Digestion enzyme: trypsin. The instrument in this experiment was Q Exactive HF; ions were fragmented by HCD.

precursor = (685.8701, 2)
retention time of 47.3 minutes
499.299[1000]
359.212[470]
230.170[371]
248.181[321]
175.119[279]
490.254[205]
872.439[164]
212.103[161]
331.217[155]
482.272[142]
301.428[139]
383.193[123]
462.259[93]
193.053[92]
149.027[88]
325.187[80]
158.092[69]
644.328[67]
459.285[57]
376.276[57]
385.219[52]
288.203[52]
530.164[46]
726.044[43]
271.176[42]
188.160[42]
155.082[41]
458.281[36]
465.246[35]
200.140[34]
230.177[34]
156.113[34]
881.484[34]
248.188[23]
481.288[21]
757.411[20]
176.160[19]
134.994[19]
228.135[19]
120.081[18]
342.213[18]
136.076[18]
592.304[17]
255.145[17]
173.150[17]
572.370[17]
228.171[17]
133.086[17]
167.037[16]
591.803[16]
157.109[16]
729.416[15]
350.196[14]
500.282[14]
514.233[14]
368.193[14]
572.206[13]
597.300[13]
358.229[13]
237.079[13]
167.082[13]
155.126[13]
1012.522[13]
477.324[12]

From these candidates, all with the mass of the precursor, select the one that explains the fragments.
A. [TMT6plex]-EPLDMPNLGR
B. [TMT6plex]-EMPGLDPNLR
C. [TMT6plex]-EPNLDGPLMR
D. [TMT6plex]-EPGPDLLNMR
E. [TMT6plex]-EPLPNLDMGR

B - [TMT6plex]-EMPGLDPNLR. Count the b and y ions that match: 3 for A, 10 for B, 3 for C, 3 for D and 3 for E.

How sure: 99%
Peak labels:
m/z 155.082: internal PG
m/z 157.109: y1-H2O
m/z 158.092: y1-NH3
m/z 175.119: y1
m/z 200.140: internal NL-CO
m/z 212.103: internal PN
m/z 228.135: internal NL
m/z 230.170: tag ion
m/z 271.176: y2-NH3
m/z 288.203: y2
m/z 325.187: internal PNL
m/z 331.217: a1
m/z 359.212: b1
m/z 383.193: internal PGLD
m/z 385.219: y3-NH3
m/z 462.259: a2
m/z 481.288: y4-H2O
m/z 482.272: y4-NH3
m/z 490.254: b2
m/z 499.299: y4
m/z 597.300: y5-NH3
m/z 644.328: b4
m/z 729.416: a5
m/z 757.411: b5
m/z 872.439: b6
m/z 881.484: y8
m/z 1012.522: y9